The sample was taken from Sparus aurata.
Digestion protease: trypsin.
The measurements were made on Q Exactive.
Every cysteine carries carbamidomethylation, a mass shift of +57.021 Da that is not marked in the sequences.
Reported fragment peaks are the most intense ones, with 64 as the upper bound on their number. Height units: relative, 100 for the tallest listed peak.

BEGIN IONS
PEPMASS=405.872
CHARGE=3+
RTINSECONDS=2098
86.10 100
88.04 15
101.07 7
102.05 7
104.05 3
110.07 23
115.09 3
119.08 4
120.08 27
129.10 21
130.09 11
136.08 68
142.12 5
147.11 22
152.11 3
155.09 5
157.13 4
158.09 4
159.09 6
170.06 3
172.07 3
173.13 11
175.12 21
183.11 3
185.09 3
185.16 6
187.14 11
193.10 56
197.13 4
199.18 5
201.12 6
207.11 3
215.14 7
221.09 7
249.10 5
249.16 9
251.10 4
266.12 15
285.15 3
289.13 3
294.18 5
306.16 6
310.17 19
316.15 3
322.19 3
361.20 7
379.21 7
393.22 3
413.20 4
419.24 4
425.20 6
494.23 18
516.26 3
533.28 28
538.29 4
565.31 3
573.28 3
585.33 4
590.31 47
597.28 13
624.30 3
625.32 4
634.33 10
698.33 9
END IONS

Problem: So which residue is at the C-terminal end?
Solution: That is lysine (K).

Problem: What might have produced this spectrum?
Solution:
1. HQLDPSIDYK | 99%

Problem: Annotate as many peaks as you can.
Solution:
imm. L/I: 86.10
imm. D: 88.04
imm. Q: 101.07
imm. H: 110.07
y1-H2O: 129.10
y1-NH3: 130.09
imm. Y: 136.08
y1: 147.11
SI-CO internal: 173.13
SI-H2O internal: 183.11
PS internal: 185.09
SI internal: 201.12
b2-NH3: 249.10
b2: 266.12
y2: 310.17
SID internal: 316.15
b3-H2O: 361.20
b3: 379.21
LDPS internal: 413.20
y3: 425.20
b4: 494.23
y4: 538.29
b5-H2O: 573.28
y5: 625.32

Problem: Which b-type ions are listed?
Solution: b2, b3 and b4.

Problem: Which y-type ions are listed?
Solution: y1, y2, y3, y4 and y5.

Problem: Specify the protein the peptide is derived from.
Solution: POF1B helix-loop-helix domain-containing protein (pof1b, A0A671VND1), residues 36 to 45.